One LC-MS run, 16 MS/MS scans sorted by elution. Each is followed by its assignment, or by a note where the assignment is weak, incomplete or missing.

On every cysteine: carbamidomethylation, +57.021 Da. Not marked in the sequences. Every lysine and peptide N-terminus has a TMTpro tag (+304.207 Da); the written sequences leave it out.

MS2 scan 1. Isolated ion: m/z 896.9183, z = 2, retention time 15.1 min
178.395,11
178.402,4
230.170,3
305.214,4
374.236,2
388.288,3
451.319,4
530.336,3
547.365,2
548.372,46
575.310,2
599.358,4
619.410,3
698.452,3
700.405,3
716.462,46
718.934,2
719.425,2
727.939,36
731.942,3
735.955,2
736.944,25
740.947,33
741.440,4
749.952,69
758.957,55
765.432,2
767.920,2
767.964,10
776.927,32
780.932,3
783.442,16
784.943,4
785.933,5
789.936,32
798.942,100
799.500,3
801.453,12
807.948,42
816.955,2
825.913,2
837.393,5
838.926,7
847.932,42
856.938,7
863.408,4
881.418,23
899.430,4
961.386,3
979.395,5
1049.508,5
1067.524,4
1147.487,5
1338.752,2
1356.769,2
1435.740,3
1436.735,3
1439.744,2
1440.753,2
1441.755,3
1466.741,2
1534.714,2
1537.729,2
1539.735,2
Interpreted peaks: intact tag (305.214), y1 (451.319), b2-98 (530.336), y2 (548.372), y3 (619.410), y4-18 (698.452), y4 (716.462), y5-98 (799.500), p-98^2 (847.932), b5-98 (979.395), y7-98 (1067.524), b7-98 (1147.487)
Peptide call: S[Phospho]RS[Phospho]TT[Phospho]PAPK
Est. probability: 0.60
Next best: S[Phospho]RST[Phospho]T[Phospho]PAPK [0.35]; S[Phospho]RS[Phospho]T[Phospho]TPAPK [0.05]

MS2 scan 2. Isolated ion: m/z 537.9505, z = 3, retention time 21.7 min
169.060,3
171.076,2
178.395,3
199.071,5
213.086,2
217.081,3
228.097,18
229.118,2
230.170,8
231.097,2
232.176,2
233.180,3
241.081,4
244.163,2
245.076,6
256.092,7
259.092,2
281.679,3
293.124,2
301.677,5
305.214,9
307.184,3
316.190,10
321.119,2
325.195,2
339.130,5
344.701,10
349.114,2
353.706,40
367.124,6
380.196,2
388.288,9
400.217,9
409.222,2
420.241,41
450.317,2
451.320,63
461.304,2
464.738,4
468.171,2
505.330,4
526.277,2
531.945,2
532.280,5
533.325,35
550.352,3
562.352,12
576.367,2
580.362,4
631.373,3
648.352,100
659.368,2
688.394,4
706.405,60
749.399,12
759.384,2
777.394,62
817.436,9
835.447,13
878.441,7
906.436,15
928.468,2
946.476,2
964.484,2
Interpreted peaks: internal-S[Dehydrated]E-28 (171.076), internal-S[Dehydrated]E (199.071), internal-DE-28 (217.081), internal-LD (229.118), internal-EE-28 (231.097), internal-EE-18 (241.081), internal-DE (245.076), internal-EGS[Dehydrated] (256.092), internal-EE (259.092), y2-18^2 (281.679), intact tag (305.214), y3-18^2 (316.190), y3^2 (325.195), y4-18^2 (344.701), y4^2 (353.706), y5-18^2 (409.222), b1 (420.241), y1 (451.320), a2 (505.330), p-18^3 (531.945), b2 (533.325), y2-18 (562.352), y2 (580.362), y3-18 (631.373), b3 (648.352), y4-18 (688.394), y4 (706.405), a4 (749.399), b4-18 (759.384), b4 (777.394), y5-18 (817.436), y5 (835.447), a5 (878.441), b5 (906.436), y6-18 (946.476), y6 (964.484)
Peptide call: DLDEEGS[Dehydrated]EK
Est. probability: 0.85

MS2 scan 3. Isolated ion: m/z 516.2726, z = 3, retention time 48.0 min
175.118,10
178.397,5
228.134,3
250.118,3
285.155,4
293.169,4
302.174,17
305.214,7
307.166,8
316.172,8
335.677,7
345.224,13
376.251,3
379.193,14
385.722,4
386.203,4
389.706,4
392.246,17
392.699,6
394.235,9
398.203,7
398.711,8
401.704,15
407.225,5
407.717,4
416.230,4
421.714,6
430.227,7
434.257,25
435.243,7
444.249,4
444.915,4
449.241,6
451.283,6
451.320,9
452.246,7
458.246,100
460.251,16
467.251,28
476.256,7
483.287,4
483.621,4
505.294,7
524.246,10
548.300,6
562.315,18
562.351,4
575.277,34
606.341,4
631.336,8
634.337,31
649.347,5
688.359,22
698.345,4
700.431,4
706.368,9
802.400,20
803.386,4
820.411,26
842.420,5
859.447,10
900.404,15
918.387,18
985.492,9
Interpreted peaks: y1 (175.118), intact tag (305.214), y6-18^2 (335.677), y3 (345.224), b1 (434.257), y4 (460.251), b2 (562.315), y5 (575.277), y6 (688.359), y7 (803.386), b5-17 (842.420), b5 (859.447), y9 (985.492)
Peptide call: EQIS[Dehydrated]DIDDAVR
Est. probability: 0.85

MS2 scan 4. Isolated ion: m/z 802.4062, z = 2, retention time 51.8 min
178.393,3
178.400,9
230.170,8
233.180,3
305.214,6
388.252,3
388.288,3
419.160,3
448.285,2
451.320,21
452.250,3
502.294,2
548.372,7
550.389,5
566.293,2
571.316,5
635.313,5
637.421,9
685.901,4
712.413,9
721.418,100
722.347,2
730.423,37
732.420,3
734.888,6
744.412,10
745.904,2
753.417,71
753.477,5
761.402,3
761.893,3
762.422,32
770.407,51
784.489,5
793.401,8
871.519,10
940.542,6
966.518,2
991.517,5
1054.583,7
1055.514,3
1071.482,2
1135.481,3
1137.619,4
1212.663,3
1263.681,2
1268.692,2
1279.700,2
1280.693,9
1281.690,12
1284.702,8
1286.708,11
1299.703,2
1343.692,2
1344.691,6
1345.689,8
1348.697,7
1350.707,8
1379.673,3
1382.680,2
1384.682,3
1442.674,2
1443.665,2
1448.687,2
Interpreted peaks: intact tag (305.214), y1 (451.320), b1 (452.250), b2-64 (502.294), y2 (550.389), b2 (566.293), b3-98 (635.313), y3 (637.421), b4-98 (722.347), p-98^2 (753.417), p-64^2 (770.407), y4 (784.489), p-18^2 (793.401), y5 (871.519), y6-98 (940.542), y7-98 (1054.583), b7-98 (1055.514), b7-18 (1135.481)
Peptide call: M[Oxidation]NS[Phospho]SFSVK
Est. probability: 0.98

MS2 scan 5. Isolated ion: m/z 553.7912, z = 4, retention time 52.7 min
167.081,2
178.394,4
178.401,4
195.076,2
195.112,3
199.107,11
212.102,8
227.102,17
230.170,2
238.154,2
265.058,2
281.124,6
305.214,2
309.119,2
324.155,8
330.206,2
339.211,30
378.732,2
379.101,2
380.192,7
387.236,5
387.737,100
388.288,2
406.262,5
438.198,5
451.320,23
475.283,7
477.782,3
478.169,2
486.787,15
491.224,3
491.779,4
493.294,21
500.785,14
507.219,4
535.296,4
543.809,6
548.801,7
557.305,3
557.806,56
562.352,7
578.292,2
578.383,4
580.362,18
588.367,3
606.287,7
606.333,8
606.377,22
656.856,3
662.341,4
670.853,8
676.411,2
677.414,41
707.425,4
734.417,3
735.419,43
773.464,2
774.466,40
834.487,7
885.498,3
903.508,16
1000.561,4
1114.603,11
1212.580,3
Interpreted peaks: internal-PP (195.112), internal-PE-28 (199.107), internal-PN (212.102), internal-PE (227.102), internal-S[Phospho]P (265.058), intact tag (305.214), internal-PEP (324.155), y3-18^2 (330.206), y3^2 (339.211), y4-18^2 (378.732), internal-S[Phospho]PN (379.101), y4^2 (387.737), b1 (406.262), internal-PNPE (438.198), y1 (451.320), b2-18 (475.283), internal-VS[Phospho]PN (478.169), y6-18^2 (491.779), b2 (493.294), y6^2 (500.785), y7-18^2 (548.801), y7^2 (557.806), y2-18 (562.352), a3 (578.383), y2 (580.362), b3-18 (588.367), y8^2 (606.333), b3 (606.377), y3 (677.414), a4 (707.425), b4 (735.419), y4 (774.466), b5 (834.487), y5-18 (885.498), y5 (903.508), y6 (1000.561), y7 (1114.603), b8 (1212.580)
Peptide call: TSLEVS[Phospho]PNPEPPEK
Est. probability: 0.99

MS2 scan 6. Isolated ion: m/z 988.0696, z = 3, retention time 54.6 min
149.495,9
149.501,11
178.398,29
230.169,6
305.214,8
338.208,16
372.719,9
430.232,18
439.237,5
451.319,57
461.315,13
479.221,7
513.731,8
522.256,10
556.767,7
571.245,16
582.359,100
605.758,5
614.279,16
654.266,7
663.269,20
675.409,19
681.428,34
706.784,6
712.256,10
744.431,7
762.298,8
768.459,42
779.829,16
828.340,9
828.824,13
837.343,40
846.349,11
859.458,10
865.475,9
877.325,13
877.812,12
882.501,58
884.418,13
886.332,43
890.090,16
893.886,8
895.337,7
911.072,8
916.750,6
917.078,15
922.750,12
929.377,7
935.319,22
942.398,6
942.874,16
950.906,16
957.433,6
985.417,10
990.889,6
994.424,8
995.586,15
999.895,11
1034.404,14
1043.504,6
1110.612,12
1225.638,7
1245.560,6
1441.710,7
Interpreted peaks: intact tag (305.214), b3^2 (338.208), b4-98^2 (372.719), b5-98^2 (430.232), y1 (451.319), b1 (461.315), b5^2 (479.221), b6-98^2 (513.731), b7-98^2 (571.245), y2 (582.359), b3 (675.409), y3 (681.428), b9-98^2 (712.256), b4-98 (744.431), y4 (768.459), b5-98 (859.458), y5-17 (865.475), b12-98^2 (877.812), y5 (882.501), b13-98^2 (935.319), b5 (957.433), y6 (995.586), y7 (1110.612), y8 (1225.638), y10 (1441.710)
Peptide call: RVDS[Phospho]DS[Phospho]DS[Phospho]DSEDDINSVMK
Est. probability: 0.98

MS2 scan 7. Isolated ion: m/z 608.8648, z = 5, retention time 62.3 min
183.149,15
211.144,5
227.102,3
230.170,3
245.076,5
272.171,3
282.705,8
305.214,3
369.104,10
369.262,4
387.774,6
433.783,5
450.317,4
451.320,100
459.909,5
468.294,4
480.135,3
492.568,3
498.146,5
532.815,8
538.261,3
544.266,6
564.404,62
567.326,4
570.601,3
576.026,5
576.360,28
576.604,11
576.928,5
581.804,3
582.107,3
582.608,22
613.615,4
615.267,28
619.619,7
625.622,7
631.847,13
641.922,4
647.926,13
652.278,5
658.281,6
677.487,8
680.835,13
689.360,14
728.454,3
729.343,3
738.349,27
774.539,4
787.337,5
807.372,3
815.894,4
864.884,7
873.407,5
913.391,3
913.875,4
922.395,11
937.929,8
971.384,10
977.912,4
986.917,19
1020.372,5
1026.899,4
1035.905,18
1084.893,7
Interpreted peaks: internal-PL-28 (183.149), internal-PL (211.144), internal-EP (227.102), internal-ED (245.076), y2^2 (282.705), intact tag (305.214), b1^2 (369.262), y4^2 (387.774), b2^2 (433.783), y1 (451.320), b3-98^2 (468.294), b4-98^2 (532.815), y2 (564.404), y7^2 (567.326), b4^2 (581.804), y3 (677.487), b6-98^2 (680.835), b7-98^2 (738.349), y4 (774.539), b7^2 (787.337), y11-98^2 (807.372), b11-98^2 (1020.372), b12-98^2 (1084.893)
Peptide call: KES[Phospho]ES[Phospho]EDS[Phospho]S[Phospho]DDEPLIK
Est. probability: 0.98

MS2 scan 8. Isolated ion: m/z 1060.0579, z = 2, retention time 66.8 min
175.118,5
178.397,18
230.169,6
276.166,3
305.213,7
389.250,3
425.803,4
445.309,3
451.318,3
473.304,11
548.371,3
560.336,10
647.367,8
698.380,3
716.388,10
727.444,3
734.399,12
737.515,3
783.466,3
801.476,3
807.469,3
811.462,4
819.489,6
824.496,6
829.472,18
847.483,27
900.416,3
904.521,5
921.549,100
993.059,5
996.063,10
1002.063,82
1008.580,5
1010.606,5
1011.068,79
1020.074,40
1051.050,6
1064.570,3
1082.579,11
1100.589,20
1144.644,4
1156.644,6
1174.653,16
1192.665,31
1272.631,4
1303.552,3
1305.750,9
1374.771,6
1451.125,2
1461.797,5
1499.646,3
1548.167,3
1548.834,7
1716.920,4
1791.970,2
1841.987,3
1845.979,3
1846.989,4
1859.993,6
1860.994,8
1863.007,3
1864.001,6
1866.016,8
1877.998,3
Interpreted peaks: y1 (175.118), y2 (276.166), intact tag (305.213), y3 (389.250), a2 (445.309), b2 (473.304), b3 (560.336), b4 (647.367), b5-18 (716.388), y6 (727.444), b5 (734.399), y7-17 (807.469), a6 (819.489), y7 (824.496), b6-18 (829.472), b6 (847.483), y8-17 (904.521), y8 (921.549), y9 (1008.580), p-98^2 (1011.068), p-18^2 (1051.050), b9-98 (1100.589), y11-98 (1174.653), y11 (1272.631), y13-98 (1374.771), y14-98 (1461.797), y15-98 (1548.834)
Peptide call: PASSSLPS[Phospho]SPPPQLLTR
Est. probability: 0.75
Next best: PASSSLPSS[Phospho]PPPQLLTR [0.20]

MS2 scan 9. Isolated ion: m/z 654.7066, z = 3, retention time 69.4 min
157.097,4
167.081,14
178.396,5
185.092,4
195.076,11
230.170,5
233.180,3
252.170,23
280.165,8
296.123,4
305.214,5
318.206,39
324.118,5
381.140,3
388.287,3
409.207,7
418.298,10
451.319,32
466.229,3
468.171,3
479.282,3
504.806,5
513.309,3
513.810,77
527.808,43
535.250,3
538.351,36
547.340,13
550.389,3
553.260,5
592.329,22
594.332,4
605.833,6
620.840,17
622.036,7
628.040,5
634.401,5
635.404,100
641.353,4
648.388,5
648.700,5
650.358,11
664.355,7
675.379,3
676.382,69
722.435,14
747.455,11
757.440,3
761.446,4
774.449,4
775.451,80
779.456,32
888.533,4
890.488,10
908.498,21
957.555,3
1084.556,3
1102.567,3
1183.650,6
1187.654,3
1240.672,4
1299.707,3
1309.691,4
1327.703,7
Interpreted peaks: internal-SP-28 (157.097), internal-S[Dehydrated]P (167.081), internal-SP (185.092), internal-LS[Dehydrated]P (280.165), internal-S[Dehydrated]PE (296.123), intact tag (305.214), y3^2 (318.206), internal-LS[Dehydrated]PE (409.207), b1 (418.298), y1 (451.319), y2 (538.351), b2 (547.340), y9^2 (594.332), y3 (635.404), a3 (648.388), p-18^3 (648.700), b3 (676.382), y4 (722.435), a4 (747.455), b4-18 (757.440), y5-18 (761.446), b4 (775.451), y5 (779.456), b5 (888.533), y6-18 (890.488), y6 (908.498), b6 (957.555), b8 (1183.650), y9 (1187.654), b9 (1240.672), a10 (1299.707), b10-18 (1309.691), b10 (1327.703)
Peptide call: IEEVLS[Dehydrated]PEGSPSK
Est. probability: 0.90

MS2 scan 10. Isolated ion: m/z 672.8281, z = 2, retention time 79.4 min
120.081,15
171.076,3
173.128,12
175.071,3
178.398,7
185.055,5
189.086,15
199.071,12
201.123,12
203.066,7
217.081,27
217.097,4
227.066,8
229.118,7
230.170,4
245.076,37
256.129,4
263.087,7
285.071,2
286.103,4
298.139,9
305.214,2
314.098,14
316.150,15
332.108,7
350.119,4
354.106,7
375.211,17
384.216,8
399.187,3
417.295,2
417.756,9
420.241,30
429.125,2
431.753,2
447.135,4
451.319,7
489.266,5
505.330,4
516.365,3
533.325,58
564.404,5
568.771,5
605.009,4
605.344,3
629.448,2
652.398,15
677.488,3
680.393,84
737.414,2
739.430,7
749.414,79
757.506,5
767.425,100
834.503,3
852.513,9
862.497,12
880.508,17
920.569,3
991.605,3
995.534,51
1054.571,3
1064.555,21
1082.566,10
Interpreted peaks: imm F (120.081), internal-SL-28 (173.128), internal-DS-28 (175.071), internal-DS-18 (185.055), internal-SE-28 (189.086), internal-SE-18 (199.071), internal-SL (201.123), internal-DS (203.066), internal-SE (217.081), internal-LD (229.118), y2-18 (245.076), y2 (263.087), internal-SLD-18 (298.139), intact tag (305.214), internal-SLD (316.150), y3-18 (332.108), y3 (350.119), b1 (420.241), y4-18 (447.135), a2 (505.330), b2 (533.325), a3 (652.398), b3 (680.393), a4 (739.430), b4-18 (749.414), b4 (767.425), a5 (852.513), b5-18 (862.497), b5 (880.508), b6 (995.534), a7 (1054.571), b7-18 (1064.555), b7 (1082.566)
Peptide call: DLFSLDSED
Est. probability: 0.99
Peptide ends: one end was not made by the enzyme

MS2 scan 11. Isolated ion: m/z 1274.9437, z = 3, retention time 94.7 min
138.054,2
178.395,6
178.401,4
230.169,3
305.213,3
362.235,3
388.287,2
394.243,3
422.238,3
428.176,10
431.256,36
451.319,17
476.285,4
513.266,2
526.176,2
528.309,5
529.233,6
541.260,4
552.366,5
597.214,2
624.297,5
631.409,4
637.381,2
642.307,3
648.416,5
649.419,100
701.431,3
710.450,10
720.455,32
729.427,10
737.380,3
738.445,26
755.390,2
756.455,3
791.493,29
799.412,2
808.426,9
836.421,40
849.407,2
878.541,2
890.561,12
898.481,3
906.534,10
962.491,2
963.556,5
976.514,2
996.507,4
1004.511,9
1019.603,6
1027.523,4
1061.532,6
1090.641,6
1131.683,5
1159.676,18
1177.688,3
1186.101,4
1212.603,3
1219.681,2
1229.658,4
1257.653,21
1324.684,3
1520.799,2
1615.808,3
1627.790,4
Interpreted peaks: intact tag (305.213), b1 (362.235), internal-PAGPV (422.238), b2-98 (431.256), y1 (451.319), internal-PPLPA (476.285), b3-98 (528.309), b2 (529.233), y2 (552.366), y3-18 (631.409), y3 (649.419), y4 (720.455), b5-98 (738.445), y5 (791.493), a5 (808.426), b5 (836.421), y6 (890.561), b7-98 (906.534), b8-98 (963.556), a7 (976.514), b7 (1004.511), y7 (1019.603), b8 (1061.532), y8 (1090.641), b10-98 (1159.676), y9 (1219.681), a10 (1229.658), b10 (1257.653)
Peptide call: GS[Phospho]PPLPAGPVPS[Phospho]QDITLS[Phospho]SEEEAEVAAPTK
Est. probability: 0.25
Next best: GS[Phospho]PPLPAGPVPS[Phospho]QDITLSS[Phospho]EEEAEVAAPTK [0.25]; GS[Phospho]PPLPAGPVPSQDITLS[Phospho]S[Phospho]EEEAEVAAPTK [0.20]; GS[Phospho]PPLPAGPVPSQDIT[Phospho]LSS[Phospho]EEEAEVAAPTK [0.10]

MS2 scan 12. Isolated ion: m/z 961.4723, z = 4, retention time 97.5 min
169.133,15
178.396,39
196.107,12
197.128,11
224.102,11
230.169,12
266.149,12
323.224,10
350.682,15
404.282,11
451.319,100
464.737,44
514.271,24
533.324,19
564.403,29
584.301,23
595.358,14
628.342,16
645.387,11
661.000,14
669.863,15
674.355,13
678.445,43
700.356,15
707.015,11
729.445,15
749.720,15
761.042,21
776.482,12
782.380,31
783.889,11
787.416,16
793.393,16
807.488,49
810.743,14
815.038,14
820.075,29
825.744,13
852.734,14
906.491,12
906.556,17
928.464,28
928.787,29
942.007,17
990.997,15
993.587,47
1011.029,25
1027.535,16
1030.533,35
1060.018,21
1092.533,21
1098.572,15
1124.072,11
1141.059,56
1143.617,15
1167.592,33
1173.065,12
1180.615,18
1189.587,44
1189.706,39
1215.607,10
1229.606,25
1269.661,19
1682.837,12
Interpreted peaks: internal-PV-28 (169.133), internal-PV (197.128), b3^2 (350.682), y1 (451.319), b5^2 (464.737), b6^2 (514.271), y2 (564.403), b8-98^2 (584.301), y8^2 (595.358), internal-PDK (645.387), b12^3 (661.000), y3 (678.445), b3 (700.356), y4 (807.488), b11-98^2 (906.491), y5 (906.556), b5 (928.464), b12-98^2 (942.007), b12^2 (990.997), y6 (993.587), b6 (1027.535), b7 (1098.572), b8-98 (1167.592), y8 (1189.706)
Peptide call: EEHLDVAS[Phospho]PDKAS[Phospho]S[Phospho]PELPVSVENIK
Est. probability: 0.99

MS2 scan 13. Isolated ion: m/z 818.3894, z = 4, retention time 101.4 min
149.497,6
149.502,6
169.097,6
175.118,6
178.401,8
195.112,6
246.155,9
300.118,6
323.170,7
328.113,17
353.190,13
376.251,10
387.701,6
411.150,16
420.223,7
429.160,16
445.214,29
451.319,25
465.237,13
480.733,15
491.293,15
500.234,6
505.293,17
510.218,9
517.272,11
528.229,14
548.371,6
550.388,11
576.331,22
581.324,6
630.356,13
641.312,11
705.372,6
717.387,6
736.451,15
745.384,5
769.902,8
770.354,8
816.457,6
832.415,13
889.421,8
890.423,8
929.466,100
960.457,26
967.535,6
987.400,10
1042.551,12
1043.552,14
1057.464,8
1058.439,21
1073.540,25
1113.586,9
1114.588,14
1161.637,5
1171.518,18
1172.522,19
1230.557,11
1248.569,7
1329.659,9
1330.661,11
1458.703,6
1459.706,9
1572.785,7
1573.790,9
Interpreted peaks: y1 (175.118), y2 (246.155), internal-PSD (300.118), internal-PDD (328.113), b1 (376.251), internal-PDDT (429.160), y9^2 (465.237), b2 (505.293), y5 (517.272), internal-PDDTV (528.229), b3 (576.331), y6 (630.356), internal-PDDTVI (641.312), b4 (705.372), y7 (745.384), y8 (832.415), b6-98 (889.421), b6-98 isotope (890.423), y9 (929.466), b7-98 (960.457), b6 (987.400), y10 (1042.551), y10 isotope (1043.552), b7 (1058.439), b8-98 (1073.540), y11 (1113.586), y11 isotope (1114.588), b8 (1171.518), b8 isotope (1172.522), y13 (1329.659), y13 isotope (1330.661), y14 (1458.703), y14 isotope (1459.706)
Peptide call: AEAES[Phospho]DALPDDTVIESEALPSDIAAEAR selected as M+1
Est. probability: 0.99

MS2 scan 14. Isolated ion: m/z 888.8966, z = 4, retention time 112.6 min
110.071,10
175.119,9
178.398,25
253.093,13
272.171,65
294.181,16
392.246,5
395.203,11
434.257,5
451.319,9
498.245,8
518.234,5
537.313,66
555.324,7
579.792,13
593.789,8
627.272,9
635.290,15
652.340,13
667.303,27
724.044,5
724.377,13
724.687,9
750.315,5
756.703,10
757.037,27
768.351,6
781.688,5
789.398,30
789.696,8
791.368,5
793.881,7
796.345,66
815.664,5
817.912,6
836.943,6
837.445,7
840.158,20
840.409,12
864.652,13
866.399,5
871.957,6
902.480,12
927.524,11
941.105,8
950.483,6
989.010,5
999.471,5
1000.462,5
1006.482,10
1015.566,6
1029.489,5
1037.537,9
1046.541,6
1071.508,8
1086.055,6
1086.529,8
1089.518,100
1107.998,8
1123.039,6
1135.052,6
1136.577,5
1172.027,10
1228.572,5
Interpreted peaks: imm H (110.071), y1 (175.119), internal-HD (253.093), y2 (272.171), b1 (392.246), y7-98^2 (395.203), y5-98 (537.313), y5 (635.290), y6-98 (652.340), b3 (667.303), y6 (750.315), a4 (768.351), y7-98 (789.398), b4 (796.345), y15-98^2 (836.943), y15-98^2 isotope (837.445), y8-98 (902.480), y8 (1000.462), b6 (1006.482), y9-98 (1015.566), b7-98 (1089.518)
Peptide call: SCDEPLT[Phospho]PPPHS[Phospho]PTSMLQLIHDPVS[Phospho]PR
Est. probability: 0.95

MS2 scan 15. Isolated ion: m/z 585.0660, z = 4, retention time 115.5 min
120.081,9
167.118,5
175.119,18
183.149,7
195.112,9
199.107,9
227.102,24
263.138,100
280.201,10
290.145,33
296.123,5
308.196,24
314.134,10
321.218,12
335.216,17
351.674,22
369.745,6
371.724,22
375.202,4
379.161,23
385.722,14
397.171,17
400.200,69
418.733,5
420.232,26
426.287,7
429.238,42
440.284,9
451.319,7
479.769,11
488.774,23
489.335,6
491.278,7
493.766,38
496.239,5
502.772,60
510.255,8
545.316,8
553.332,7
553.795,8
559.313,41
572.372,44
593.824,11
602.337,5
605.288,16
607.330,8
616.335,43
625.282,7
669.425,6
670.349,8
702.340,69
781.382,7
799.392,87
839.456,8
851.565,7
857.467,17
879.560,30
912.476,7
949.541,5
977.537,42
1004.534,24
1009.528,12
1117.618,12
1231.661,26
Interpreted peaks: imm F (120.081), y1 (175.119), y2 (290.145), internal-PPL (308.196), y6^2 (351.674), internal-FLN (375.202), y7^2 (400.200), b2 (491.278), internal-PPSID (510.255), y10^2 (553.795), y5 (605.288), internal-PPSIDD (625.282), y6 (702.340), y7-18 (781.382), y7 (799.392), b6-18 (839.456), b6 (857.467), y8 (912.476), b7 (1004.534), y9 (1009.528), b8 (1117.618), b9 (1231.661)
Peptide call: GELS[Dehydrated]PSFLNPPLPPSIDDR
Est. probability: 0.70
Next best: GELSPS[Dehydrated]FLNPPLPPSIDDR [0.15]

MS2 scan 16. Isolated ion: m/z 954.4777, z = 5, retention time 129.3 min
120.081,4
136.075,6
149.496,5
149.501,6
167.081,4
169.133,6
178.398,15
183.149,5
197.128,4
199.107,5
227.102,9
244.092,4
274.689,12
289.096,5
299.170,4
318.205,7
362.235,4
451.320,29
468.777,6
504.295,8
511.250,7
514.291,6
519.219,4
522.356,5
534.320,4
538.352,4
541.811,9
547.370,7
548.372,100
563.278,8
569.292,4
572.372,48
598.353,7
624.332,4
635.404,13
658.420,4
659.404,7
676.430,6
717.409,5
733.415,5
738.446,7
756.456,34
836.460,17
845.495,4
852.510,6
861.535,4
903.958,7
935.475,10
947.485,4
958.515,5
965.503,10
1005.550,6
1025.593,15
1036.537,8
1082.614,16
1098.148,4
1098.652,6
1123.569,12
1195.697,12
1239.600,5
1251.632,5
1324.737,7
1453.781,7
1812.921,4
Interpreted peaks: imm F (120.081), internal-PV-28 (169.133), internal-PV (197.128), internal-PT (199.107), internal-QD (244.092), y2^2 (274.689), internal-CQ (289.096), internal-LGQ (299.170), b1 (362.235), y1 (451.320), internal-PSPTAG (511.250), internal-QDFQ (519.219), y2 (548.372), internal-PTAGLE (569.292), b3 (572.372), y3-18 (658.420), y3-17 (659.404), y3 (676.430), b5-18 (738.446), b5 (756.456), y4 (836.460), y5-18 (947.485), y5 (965.503), b8 (1025.593), y6 (1036.537), b9 (1082.614), y7 (1123.569), b10 (1195.697), y8 (1251.632), b11 (1324.737), b12 (1453.781), b16 (1812.921)
Peptide call: GPLPSPTAGLEESSGQGPSS[Phospho]PVALLGQVQDFQQSAECQPK selected as M+1
Est. probability: 0.70
Next best: GPLPSPTAGLEESSGQGPS[Phospho]SPVALLGQVQDFQQSAECQPK selected as M+1 [0.15]

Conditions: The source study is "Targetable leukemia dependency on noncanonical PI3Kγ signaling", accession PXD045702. The sample material stems from Homo sapiens. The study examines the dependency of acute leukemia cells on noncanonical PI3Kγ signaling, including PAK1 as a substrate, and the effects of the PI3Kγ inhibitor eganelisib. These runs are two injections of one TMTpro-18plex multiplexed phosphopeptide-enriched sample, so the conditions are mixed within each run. For digestion, trypsin was used. MS instrument: Orbitrap Fusion Lumos | fragmentation: HCD.